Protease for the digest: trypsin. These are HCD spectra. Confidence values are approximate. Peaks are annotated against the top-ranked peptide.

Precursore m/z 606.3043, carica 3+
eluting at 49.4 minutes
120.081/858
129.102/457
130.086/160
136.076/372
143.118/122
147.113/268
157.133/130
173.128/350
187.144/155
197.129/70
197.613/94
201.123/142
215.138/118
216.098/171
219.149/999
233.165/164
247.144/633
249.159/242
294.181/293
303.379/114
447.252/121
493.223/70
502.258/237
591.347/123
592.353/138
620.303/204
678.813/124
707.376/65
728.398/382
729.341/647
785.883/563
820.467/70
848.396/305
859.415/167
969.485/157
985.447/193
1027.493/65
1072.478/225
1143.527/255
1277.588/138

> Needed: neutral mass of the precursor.
A neutral mass of 1815.891 Da follows from (m/z − 1.00728) × 3.

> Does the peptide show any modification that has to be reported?
No, there is none to report.

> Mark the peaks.
y1+ (147.113), y2+ (294.181), y5+ (620.303), y8+ (848.396), y9+ (985.447), y9++ (493.223), y10+ (1072.478), y11+ (1143.527), y13++ (678.813), y14++ (729.341), y15++ (785.883), y16++ (859.415), b2+ (247.144), y1-H2O+ (129.102), y1-NH3+ (130.086), b7-NH3+ (728.398), a2+ (219.149), int IT-CO (187.144), int IT-H2O (197.129), int IT (215.138), int TN (216.098), immonium F (120.081)

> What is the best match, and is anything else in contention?
VFITNVASHGGNPNDFK
ID confidence: 99%

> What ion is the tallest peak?
It is a2+ at m/z 219.149: the first 2 residues (VF), charge 1+, minus CO.

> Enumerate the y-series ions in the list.
y1, y2, y5, y8, y9, y10, y11, y13, y14, y15 and y16.

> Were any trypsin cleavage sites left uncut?
The peptide contains none.

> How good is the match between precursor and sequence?
The theoretical m/z is 606.3041, which gives an error of +0.4 ppm.